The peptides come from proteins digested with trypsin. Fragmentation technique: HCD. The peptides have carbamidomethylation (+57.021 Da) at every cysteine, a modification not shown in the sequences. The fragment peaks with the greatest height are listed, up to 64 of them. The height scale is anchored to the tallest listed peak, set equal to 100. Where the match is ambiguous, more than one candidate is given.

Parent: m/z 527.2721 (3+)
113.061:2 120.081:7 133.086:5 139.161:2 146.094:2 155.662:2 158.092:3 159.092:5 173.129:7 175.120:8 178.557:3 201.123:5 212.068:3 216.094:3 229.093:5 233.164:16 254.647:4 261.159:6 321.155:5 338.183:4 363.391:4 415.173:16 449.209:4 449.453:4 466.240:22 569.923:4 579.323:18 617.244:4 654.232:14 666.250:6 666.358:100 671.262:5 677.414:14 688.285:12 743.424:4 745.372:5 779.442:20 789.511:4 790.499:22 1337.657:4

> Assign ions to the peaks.
y1 (175.120); y2 (338.183); y3 (466.240); y4 (579.323); y5 (666.358); y6 (779.442); b2 (229.093); b3 (415.173); b5 (617.244); b6 (688.285); y1-NH3 (158.092); y2-NH3 (321.155); y3-NH3 (449.209); b2-NH3 (212.068); b6-NH3 (671.262); internal-IS-CO (173.129); internal-IS (201.123); imm. W (159.092)

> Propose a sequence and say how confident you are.
NNWMAALISLQYR
Reliability: 99%